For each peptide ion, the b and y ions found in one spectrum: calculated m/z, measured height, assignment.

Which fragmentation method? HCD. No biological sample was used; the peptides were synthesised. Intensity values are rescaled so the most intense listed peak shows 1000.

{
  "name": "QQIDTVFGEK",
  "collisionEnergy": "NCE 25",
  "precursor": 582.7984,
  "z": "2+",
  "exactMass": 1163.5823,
  "mz": [147.1128,257.1244,333.1768,370.2085,454.7398,480.2453,579.3137,680.3614,795.3883,908.4724],
  "intensity": [90,150,200,20,120,370,200,340,1000,630],
  "annotation": ["y1","b2","y3","b3","y8²⁺","y4","y5","y6","y7","y8"]
}

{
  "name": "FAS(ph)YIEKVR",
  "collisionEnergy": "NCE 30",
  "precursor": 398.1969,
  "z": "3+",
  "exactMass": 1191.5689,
  "mz": [175.1190,219.1128,274.1874,322.7081,402.2823,404.2398,531.3250,644.4090,807.4723],
  "intensity": [260,70,210,110,420,90,1000,530,40],
  "annotation": ["y1","b2","y2","y5²⁺","y3","y6²⁺","y4","y5","y6"]
}

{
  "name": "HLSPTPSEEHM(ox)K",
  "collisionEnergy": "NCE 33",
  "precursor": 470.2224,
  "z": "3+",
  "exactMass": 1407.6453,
  "mz": [147.1128,216.1072,251.1503,268.6450,294.1482,338.1823,431.2071,435.2350,437.1922,487.7160,536.2827,558.2595,560.2497,579.7584,689.2923,720.3675,776.3243,849.4101,873.3771,974.4247,978.4527,1071.4775],
  "intensity": [50,20,850,50,130,1000,220,60,530,20,510,20,130,30,170,20,410,20,590,30,20,10],
  "annotation": ["y1","y3²⁺","b2","b5²⁺","y2","b3","y3","b4","y7²⁺","y8²⁺","b5","b10²⁺","y4","y10²⁺","y5","b7","y6","b8","y7","y8","b9","y9"]
}

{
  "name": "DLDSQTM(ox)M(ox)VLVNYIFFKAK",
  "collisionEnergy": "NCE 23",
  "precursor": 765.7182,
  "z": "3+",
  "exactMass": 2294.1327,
  "mz": [229.1183,344.1452,431.1772,640.3817,818.4355,868.9594,932.9886,976.5046,1030.5720,1034.0181],
  "intensity": [400,233,67,67,100,400,233,733,100,1000],
  "annotation": ["b2","b3","b4","y5","y13²⁺","y14²⁺","y15²⁺","y16²⁺","y8","y17²⁺"]
}

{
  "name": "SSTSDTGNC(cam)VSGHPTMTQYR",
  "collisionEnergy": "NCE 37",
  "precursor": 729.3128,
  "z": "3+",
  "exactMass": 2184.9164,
  "mz": [175.0713,175.1190,276.1190,338.1823,448.7184,466.2408,517.2478,545.7585,567.2885,589.2746,638.8088,698.3290,718.8241,775.8456,799.3767,804.3563,854.8801,896.4294,912.3936,955.9096,1033.4884,1090.5099,1177.5419,1276.6102,1436.6410],
  "intensity": [130,80,10,40,50,40,30,10,90,60,30,80,60,40,90,70,60,1000,30,30,80,130,290,60,20],
  "annotation": ["b2","y1","b3","y2","y7²⁺","y3","y8²⁺","y9²⁺","y4","y10²⁺","y11²⁺","y5","y12²⁺","y13²⁺","y6","y14²⁺","y15²⁺","y7","y16²⁺","y17²⁺","y8","y9","y10","y11","y12"]
}

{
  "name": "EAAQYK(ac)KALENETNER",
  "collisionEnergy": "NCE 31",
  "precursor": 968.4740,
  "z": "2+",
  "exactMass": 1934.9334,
  "mz": [175.1190,201.0870,304.1616,400.1827,519.2521,563.2460,602.3018,648.2947,687.3546,733.3515,762.3376,768.8863,832.9156,868.4341,891.3802,903.9527,932.4836,1004.4644,1075.5015,1203.5964,1373.7019,1536.7653],
  "intensity": [60,50,40,150,80,50,60,50,70,60,190,200,60,160,300,50,70,430,1000,690,400,280],
  "annotation": ["y1","b2","y2","b4","y4","b5","y10²⁺","y5","y11²⁺","b6","y6","y12²⁺","y13²⁺","y14²⁺","y7","y15²⁺","b8","y8","y9","y10","y11","y12"]
}

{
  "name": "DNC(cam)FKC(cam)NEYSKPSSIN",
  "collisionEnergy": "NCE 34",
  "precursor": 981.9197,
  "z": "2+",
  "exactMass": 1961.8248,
  "mz": [133.0608,230.0771,246.1448,333.1768,390.1078,420.2089,517.2617,537.1762,645.3566,665.2712,713.8352,732.3887,772.3188,787.3694,825.3018,859.3509,867.3847,895.4520,915.8929,939.3447,1024.4945,1068.3873,1138.5375,1231.4507,1298.5681,1318.4827,1426.6631,1446.5776],
  "intensity": [170,300,100,60,820,60,1000,120,210,40,40,160,30,30,190,40,40,90,30,70,30,110,50,50,70,50,30,40],
  "annotation": ["y1","b2","y2","y3","b3","y4","y5","b4","y6","b5","y12²⁺","y7","b12²⁺","y13²⁺","b6","b14²⁺","y14²⁺","y8","b15²⁺","b7","y9","b8","y10","b9","y11","b10","y12","b11"]
}

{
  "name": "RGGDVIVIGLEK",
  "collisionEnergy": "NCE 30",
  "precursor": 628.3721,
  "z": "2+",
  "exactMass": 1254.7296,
  "mz": [147.1128,276.1554,299.6690,349.2032,386.1783,389.2395,405.7452,434.2560,446.2609,485.2467,559.3450,598.3307,658.4134,697.3992,810.4832,867.5047,870.5659,980.5887,1109.6313],
  "intensity": [670,560,20,210,350,170,210,410,710,70,370,450,160,1000,710,990,130,820,690],
  "annotation": ["y1","y2","b6²⁺","b7²⁺","b4","y3","b8²⁺","b9²⁺","y4","b5","y5","b6","y6","b7","b8","b9","y8","b10","b11"]
}

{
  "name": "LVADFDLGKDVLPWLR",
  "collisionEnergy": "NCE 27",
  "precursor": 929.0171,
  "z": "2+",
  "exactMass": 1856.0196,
  "mz": [175.1190,213.1598,284.1969,288.2030,399.2238,474.2823,542.3191,546.2922,571.3351,598.8611,656.3746,661.3192,684.4191,729.9088,774.4033,783.4875,787.4223,822.9409,831.4247,872.4750,898.5145,959.5197,1026.6095,1074.5466,1083.6310,1173.6150,1196.7150,1286.6991,1311.7419,1383.7518,1458.8103,1573.8373,1644.8744,1682.9152],
  "intensity": [180,190,60,40,120,30,20,50,690,70,80,230,200,480,80,230,240,1000,60,200,430,50,150,170,650,130,340,290,250,10,120,60,130,70],
  "annotation": ["y1","b2","b3","y2","b4","y3","y9²⁺","b5","y4","y10²⁺","y11²⁺","b6","y5","y12²⁺","b7","y6","y13²⁺","y14²⁺","b8","y15²⁺","y7","b9","y8","b10","y9","b11","y10","b12","y11","b13","y12","y13","y14","b15"]
}

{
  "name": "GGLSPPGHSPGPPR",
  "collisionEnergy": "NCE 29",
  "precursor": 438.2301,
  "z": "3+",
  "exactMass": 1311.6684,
  "mz": [115.0502,175.1190,228.1343,262.1530,315.1663,369.2245,374.1985,402.7092,426.2459,451.2356,499.7620,523.2987,543.2780,610.3307,747.3896,804.4111,901.4639],
  "intensity": [20,10,110,50,90,20,50,20,30,350,1000,210,170,100,30,60,210],
  "annotation": ["b2","y1","b3","y5²⁺","b4","y3","y7²⁺","y8²⁺","y4","y9²⁺","y10²⁺","y5","y11²⁺","y6","y7","y8","y9"]
}